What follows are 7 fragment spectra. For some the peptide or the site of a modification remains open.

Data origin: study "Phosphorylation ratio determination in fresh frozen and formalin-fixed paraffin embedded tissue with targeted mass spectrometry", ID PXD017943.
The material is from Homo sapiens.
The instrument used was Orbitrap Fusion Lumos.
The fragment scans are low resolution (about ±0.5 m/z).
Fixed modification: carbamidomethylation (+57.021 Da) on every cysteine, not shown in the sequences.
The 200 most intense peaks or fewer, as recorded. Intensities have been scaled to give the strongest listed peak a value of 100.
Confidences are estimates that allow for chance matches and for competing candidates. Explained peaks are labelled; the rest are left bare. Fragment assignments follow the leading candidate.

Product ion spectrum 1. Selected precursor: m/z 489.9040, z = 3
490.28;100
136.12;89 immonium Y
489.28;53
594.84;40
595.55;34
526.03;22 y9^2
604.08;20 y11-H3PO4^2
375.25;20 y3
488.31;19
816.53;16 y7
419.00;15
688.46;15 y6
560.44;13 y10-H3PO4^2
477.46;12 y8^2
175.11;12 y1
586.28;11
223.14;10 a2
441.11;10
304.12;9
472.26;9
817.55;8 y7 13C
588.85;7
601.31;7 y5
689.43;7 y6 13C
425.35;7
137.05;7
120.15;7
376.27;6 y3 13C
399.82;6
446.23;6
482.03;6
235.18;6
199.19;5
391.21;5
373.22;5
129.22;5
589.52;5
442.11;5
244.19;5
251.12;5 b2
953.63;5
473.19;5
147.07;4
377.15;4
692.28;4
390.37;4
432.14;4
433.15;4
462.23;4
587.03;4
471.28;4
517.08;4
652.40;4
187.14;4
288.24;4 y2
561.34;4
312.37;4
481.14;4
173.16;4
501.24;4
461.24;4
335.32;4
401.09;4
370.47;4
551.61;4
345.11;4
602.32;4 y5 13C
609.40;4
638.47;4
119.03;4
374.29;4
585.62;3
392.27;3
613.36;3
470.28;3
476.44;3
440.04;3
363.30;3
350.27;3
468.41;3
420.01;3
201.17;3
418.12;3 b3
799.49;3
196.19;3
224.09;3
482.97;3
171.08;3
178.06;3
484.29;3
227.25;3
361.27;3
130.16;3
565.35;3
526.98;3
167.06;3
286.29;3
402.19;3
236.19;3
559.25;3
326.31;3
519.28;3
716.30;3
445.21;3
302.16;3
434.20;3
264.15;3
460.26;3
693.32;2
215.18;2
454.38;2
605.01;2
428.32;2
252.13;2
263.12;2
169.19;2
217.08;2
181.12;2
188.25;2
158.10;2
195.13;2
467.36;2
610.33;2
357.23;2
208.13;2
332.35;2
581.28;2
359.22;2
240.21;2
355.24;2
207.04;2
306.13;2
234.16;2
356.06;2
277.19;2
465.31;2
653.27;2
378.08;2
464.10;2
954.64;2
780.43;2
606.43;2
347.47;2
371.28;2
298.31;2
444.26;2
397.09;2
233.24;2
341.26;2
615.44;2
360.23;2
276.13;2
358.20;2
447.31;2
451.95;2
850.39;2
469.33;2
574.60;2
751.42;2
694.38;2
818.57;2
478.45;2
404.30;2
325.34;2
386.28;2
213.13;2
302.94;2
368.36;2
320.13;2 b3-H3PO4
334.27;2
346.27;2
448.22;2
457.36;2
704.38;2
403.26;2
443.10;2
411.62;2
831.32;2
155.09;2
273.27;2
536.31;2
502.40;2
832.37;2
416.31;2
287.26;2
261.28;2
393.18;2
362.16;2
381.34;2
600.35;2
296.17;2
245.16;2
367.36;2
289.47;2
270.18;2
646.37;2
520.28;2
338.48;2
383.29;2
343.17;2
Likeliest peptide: YSS[Phospho]PHQSLLSIR, probability 99%
Theoretical neutral mass: 1466.6919 Da
Taxon: Homo sapiens
Neutral mass: 1466.690 Da
Residues whose order the peaks leave open: Y1-S2

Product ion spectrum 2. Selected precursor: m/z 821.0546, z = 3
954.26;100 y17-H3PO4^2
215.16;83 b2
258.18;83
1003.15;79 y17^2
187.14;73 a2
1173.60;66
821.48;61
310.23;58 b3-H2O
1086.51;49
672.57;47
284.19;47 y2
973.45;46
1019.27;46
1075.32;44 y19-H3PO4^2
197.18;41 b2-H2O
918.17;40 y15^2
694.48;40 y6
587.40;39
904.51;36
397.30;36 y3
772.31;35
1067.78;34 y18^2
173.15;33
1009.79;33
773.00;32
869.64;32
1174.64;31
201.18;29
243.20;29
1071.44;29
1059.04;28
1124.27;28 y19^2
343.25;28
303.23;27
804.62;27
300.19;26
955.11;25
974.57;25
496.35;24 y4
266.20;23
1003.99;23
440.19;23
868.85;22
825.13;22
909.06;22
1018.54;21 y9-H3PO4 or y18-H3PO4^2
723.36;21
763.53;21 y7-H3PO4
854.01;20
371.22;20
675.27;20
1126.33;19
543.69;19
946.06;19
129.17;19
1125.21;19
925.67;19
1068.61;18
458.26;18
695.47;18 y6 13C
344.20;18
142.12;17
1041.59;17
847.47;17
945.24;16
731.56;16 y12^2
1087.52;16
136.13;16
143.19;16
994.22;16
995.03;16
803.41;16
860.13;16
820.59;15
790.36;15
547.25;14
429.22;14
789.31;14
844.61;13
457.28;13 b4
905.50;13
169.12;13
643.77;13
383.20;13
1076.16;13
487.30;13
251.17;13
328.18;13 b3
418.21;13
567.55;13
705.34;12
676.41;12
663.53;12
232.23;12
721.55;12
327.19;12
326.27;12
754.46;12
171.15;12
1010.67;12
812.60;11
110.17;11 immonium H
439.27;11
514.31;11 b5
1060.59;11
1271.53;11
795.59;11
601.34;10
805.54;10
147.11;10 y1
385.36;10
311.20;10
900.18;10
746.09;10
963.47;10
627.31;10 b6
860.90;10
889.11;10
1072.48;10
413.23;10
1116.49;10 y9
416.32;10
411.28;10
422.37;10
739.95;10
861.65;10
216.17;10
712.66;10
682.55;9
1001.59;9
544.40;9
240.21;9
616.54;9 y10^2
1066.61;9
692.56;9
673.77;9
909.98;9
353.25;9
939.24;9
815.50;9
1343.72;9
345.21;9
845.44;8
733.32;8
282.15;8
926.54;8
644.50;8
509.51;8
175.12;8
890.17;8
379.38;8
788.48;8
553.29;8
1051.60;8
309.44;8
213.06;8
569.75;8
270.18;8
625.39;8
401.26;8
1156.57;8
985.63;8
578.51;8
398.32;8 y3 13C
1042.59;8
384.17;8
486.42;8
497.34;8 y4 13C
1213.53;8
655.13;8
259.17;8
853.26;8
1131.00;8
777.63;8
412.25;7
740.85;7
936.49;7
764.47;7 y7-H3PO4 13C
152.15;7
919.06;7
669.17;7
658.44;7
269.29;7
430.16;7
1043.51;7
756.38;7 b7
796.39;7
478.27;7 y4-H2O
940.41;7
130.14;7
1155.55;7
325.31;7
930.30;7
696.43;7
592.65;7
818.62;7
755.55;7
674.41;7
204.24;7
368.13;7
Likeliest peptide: LTLEGLEEDDDDRVS[Phospho]PTVLHK, probability 95%
Theoretical neutral mass: 2460.1421 Da
Taxon: Homo sapiens
Neutral mass: 2460.142 Da
Residues whose order the peaks leave open: L1-T2, E8-D9, R13-S15, P16-T17

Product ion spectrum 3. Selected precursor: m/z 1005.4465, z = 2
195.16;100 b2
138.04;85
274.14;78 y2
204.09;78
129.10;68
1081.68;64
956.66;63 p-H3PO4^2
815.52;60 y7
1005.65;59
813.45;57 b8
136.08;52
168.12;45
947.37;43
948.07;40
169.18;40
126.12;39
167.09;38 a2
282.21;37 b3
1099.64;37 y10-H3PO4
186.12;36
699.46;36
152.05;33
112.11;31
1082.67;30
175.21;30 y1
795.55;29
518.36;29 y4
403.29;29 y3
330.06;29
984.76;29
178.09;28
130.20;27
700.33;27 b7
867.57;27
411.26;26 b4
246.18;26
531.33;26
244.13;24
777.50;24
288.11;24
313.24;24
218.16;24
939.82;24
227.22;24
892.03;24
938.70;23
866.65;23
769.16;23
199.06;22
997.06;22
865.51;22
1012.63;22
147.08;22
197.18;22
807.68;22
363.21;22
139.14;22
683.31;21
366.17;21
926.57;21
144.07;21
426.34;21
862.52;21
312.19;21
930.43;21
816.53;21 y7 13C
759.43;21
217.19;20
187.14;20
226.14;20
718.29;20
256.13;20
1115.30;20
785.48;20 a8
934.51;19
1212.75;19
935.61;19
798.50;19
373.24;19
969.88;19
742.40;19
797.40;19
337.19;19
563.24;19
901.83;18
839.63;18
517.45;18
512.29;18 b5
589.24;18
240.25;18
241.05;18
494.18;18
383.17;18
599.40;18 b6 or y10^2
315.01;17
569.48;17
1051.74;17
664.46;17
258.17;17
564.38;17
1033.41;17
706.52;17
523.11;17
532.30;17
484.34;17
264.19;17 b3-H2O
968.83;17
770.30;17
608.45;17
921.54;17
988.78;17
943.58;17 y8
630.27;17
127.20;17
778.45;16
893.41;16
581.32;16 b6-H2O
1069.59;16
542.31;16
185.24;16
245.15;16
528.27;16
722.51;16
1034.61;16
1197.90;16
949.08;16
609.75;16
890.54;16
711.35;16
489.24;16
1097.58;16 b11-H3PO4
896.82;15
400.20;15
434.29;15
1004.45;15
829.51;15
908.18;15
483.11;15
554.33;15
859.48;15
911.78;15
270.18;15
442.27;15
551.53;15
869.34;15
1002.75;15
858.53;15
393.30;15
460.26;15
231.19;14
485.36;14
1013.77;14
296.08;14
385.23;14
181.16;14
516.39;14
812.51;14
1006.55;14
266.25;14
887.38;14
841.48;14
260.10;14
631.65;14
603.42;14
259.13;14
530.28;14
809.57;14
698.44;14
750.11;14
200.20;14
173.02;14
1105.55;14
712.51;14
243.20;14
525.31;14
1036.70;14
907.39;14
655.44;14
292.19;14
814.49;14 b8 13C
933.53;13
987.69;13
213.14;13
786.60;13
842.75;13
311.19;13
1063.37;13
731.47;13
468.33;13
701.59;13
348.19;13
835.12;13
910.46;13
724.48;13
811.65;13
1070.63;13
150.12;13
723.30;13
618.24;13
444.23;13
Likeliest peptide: GHSETSTLSS[Phospho]QPSIDEVR, probability 60%; alternatively GHSETSTLS[Phospho]SQPSIDEVR, probability 35%
Taxon: Homo sapiens
Neutral mass: 2008.878 Da

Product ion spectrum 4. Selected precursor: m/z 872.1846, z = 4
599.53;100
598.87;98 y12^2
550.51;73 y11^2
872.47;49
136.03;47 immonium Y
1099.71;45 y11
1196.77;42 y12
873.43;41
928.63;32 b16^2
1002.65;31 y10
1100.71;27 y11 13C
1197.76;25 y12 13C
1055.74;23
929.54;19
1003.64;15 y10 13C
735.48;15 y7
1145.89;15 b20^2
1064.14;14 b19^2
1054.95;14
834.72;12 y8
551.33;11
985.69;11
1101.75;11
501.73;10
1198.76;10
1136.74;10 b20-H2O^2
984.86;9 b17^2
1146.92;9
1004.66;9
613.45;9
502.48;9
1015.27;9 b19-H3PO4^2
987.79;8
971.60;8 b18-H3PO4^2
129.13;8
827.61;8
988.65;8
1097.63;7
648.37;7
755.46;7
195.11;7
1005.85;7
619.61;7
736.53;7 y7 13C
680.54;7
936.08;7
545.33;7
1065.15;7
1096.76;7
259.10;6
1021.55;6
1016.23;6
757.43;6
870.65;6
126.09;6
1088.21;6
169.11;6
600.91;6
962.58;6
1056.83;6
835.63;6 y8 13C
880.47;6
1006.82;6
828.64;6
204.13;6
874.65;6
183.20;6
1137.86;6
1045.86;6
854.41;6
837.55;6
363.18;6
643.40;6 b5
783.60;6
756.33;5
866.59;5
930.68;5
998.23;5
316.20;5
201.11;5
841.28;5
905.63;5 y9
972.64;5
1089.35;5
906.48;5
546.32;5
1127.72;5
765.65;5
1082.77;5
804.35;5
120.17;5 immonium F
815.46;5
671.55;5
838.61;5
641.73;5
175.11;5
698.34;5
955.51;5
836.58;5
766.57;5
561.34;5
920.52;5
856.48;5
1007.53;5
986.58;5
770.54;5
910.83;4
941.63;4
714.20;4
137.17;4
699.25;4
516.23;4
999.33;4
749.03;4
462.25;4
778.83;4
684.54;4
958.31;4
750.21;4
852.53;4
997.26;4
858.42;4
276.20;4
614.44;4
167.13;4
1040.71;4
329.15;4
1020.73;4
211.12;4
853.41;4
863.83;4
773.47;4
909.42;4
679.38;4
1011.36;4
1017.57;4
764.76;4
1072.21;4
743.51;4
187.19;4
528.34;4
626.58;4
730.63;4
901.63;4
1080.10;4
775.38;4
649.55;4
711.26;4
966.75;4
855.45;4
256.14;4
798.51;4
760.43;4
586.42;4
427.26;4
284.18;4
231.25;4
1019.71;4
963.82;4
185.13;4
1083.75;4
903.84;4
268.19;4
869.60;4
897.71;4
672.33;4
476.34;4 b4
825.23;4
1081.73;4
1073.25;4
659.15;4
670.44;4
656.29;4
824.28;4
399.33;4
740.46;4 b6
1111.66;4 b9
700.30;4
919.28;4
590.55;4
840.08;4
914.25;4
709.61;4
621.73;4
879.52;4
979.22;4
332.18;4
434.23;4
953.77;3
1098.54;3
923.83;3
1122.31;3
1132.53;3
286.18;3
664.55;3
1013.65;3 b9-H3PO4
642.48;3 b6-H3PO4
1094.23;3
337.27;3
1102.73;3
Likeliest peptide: ISKFS[Phospho]PIEEAKDVESDLASYPPPAVSSSLVSR, probability 90%; alternatively IS[Phospho]KFSPIEEAKDVESDLASYPPPAVSSSLVSR, probability 5%
Theoretical neutral mass: 3484.7015 Da
Taxon: Homo sapiens
Neutral mass: 3484.709 Da
Residues whose order the peaks leave open: I1-F4, I7-E9, A10-D16, A18-S19, S26-R32

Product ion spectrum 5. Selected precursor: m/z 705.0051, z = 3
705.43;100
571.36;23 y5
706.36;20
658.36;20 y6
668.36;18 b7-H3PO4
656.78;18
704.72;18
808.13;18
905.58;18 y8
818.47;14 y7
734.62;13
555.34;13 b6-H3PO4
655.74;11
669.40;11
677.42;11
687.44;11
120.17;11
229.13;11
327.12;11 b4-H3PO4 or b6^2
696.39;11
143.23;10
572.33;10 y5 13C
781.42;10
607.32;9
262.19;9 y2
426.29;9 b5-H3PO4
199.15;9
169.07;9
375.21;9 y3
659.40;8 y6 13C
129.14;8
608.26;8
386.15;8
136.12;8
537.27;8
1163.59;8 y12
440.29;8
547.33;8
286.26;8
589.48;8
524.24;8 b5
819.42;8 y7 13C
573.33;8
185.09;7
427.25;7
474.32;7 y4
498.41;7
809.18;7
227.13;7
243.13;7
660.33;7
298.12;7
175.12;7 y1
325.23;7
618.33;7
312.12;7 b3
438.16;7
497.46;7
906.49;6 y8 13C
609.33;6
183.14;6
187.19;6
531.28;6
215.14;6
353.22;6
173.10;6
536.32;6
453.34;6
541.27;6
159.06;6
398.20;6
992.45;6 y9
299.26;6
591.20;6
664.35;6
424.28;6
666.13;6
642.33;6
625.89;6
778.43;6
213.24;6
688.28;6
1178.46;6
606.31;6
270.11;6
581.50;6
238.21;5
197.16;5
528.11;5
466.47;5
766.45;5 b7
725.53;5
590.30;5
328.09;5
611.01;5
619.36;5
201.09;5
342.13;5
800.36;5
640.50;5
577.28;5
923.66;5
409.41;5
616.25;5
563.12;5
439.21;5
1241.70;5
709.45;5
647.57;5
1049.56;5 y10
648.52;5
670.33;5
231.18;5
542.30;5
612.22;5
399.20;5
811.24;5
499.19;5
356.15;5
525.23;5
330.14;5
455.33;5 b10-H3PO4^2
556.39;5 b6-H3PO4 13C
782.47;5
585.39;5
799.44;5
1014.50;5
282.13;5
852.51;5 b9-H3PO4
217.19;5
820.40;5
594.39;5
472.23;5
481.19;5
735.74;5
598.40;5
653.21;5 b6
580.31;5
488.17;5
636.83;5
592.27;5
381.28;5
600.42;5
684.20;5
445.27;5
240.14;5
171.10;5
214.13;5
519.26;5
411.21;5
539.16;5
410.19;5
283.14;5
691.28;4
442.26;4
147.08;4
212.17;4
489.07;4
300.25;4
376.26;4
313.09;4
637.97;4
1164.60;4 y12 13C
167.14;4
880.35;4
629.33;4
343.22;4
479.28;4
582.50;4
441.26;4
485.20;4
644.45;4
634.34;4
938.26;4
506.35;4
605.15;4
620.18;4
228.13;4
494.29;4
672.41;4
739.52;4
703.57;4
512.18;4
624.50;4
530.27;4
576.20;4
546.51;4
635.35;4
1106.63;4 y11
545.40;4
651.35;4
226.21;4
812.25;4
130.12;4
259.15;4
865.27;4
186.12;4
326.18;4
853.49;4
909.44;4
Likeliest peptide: S[Phospho]GSIVELIAGGGSSCSPVLSR, probability 60%; alternatively SGS[Phospho]IVELIAGGGSSCSPVLSR, probability 30%
Taxon: Homo sapiens
Neutral mass: 2111.993 Da

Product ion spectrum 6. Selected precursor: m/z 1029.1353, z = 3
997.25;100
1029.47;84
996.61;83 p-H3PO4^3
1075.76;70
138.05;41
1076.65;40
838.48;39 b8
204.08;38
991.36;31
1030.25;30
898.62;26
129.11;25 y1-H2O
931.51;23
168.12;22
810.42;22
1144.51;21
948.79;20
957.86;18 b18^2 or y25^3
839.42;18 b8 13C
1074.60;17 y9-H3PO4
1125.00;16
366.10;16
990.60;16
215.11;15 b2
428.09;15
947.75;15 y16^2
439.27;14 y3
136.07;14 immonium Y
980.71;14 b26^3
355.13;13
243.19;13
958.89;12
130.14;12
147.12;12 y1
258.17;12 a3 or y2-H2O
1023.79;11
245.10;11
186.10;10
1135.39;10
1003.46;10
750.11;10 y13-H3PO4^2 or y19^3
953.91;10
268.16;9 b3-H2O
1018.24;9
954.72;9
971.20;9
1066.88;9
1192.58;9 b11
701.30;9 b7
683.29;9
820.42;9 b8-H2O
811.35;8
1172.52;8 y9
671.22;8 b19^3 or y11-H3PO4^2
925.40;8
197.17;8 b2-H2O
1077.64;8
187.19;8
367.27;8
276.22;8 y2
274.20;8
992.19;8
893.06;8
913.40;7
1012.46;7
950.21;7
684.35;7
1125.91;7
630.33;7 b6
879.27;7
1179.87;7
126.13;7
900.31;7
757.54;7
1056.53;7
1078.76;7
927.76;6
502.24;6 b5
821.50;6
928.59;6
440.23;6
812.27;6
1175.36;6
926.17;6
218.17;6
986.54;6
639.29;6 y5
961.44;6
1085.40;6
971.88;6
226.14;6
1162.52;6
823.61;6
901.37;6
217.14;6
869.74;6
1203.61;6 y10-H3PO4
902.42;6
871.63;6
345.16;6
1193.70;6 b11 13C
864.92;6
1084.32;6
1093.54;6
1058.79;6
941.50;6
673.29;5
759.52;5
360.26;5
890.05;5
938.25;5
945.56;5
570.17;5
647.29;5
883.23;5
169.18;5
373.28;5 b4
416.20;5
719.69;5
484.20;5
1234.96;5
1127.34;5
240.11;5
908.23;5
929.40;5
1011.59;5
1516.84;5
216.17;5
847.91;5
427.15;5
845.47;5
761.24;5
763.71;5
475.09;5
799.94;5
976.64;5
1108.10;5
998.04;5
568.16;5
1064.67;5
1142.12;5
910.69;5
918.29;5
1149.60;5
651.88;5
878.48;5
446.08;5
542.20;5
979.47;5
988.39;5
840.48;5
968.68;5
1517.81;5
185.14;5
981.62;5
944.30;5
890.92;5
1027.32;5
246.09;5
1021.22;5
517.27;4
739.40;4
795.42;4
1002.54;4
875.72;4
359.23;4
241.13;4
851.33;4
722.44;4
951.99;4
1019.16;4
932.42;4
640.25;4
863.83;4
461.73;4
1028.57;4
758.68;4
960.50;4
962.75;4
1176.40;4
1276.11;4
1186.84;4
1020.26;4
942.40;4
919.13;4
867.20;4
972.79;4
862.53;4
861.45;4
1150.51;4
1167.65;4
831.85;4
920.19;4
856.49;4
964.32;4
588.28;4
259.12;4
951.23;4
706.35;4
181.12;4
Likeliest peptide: LTASEQAHPQEPAESAHEPRLS[Phospho]AEYEK, probability 98%
Theoretical neutral mass: 3084.3826 Da
Taxon: Homo sapiens
Neutral mass: 3084.384 Da
Residues whose order the peaks leave open: L1-T2, A3-S4, P9-E11, P12-E18, P19-S22, A23-E24

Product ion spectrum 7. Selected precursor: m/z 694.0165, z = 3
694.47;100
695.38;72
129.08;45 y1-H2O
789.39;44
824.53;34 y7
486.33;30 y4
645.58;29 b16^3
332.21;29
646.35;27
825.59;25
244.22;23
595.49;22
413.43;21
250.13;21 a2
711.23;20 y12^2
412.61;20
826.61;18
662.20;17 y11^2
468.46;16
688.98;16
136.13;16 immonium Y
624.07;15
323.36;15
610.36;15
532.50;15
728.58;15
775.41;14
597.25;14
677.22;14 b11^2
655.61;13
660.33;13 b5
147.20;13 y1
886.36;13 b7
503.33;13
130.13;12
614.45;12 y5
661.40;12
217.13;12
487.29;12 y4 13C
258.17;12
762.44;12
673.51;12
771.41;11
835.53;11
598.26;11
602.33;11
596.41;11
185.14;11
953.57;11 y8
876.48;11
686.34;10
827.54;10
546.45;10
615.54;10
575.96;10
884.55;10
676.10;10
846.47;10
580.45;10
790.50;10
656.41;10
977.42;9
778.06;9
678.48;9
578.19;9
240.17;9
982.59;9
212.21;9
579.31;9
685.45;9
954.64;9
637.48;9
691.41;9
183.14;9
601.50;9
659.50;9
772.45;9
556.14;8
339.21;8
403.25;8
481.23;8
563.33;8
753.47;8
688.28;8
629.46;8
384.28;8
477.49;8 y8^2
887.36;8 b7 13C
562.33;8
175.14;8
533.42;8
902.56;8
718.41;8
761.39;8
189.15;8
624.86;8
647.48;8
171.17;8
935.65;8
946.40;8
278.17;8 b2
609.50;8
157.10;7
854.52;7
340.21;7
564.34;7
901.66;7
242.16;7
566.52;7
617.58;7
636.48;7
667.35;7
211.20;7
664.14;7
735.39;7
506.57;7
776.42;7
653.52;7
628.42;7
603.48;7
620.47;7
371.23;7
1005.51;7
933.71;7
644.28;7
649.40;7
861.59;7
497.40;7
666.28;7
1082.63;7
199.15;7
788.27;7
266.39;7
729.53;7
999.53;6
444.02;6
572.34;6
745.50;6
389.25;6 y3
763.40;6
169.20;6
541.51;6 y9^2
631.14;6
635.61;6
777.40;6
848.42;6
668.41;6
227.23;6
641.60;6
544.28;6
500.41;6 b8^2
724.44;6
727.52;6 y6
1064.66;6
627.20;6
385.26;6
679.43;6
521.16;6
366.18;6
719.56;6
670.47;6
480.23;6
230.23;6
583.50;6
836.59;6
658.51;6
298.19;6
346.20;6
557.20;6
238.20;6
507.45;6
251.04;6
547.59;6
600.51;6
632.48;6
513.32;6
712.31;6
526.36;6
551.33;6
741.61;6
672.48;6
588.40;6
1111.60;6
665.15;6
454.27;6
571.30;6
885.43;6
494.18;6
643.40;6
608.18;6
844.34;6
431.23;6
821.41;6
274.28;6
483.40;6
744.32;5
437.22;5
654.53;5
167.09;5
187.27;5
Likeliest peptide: NYKS[Phospho]SPEIQEPIKPLEK, probability 60%; alternatively NYKSS[Phospho]PEIQEPIKPLEK, probability 35%
Taxon: Homo sapiens
Neutral mass: 2079.028 Da